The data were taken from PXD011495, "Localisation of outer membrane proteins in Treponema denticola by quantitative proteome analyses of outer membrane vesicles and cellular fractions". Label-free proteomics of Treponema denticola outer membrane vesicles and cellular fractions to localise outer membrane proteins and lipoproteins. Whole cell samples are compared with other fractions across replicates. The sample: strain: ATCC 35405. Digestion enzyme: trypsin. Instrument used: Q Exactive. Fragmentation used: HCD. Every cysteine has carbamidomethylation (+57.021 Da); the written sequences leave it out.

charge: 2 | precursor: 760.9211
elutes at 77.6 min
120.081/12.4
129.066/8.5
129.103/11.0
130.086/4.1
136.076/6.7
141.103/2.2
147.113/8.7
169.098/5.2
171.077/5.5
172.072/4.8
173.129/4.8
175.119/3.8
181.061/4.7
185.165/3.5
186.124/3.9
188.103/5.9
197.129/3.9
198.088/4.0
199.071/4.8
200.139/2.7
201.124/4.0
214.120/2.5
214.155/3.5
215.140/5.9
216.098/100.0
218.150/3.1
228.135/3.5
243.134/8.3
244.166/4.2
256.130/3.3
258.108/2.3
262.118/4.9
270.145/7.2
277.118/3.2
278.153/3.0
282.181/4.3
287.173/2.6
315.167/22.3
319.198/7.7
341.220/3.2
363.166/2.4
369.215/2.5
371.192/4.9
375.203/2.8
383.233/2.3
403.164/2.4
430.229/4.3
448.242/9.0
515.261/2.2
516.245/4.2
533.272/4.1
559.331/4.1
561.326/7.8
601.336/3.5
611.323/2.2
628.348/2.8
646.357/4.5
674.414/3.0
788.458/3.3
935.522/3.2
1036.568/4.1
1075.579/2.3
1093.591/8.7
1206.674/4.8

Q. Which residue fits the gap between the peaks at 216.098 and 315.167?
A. The observed gap, 99.069, agrees with the residue mass of valine (V), 99.068.

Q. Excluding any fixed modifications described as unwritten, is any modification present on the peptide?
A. No modifications to list.

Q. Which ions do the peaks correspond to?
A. 147.113 [y1], 218.150 [y2], 319.198 [y3], 448.242 [y4], 561.326 [y5], 674.414 [y6], 788.458 [y7], 935.522 [y8], 1036.568 [y9], 1093.591 [y10], 1206.674 [y11], 216.098 [b2], 315.167 [b3], 129.103 [y1-H2O], 130.086 [y1-NH3], 200.139 [y2-H2O], 201.124 [y2-NH3], 430.229 [y4-H2O], 1075.579 [y10-H2O], 198.088 [b2-H2O], 199.071 [b2-NH3], 188.103 [a2], 287.173 [a3], 186.124 [NV-CO internal], 214.120 [NV internal], 215.140 [LE-CO internal], 228.135 [NL internal], 243.134 [LE internal], 262.118 [FN internal], 341.220 [NLL internal], 363.166 [TFN internal], 375.203 [FNL internal], 120.081 [F immonium]

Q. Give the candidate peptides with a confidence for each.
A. TNVLGTFNLLETAK (firm)

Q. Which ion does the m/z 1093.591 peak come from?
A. Assignment for m/z 1093.591: y10, i.e. the last 10 residues (GTFNLLETAK), charge 1+.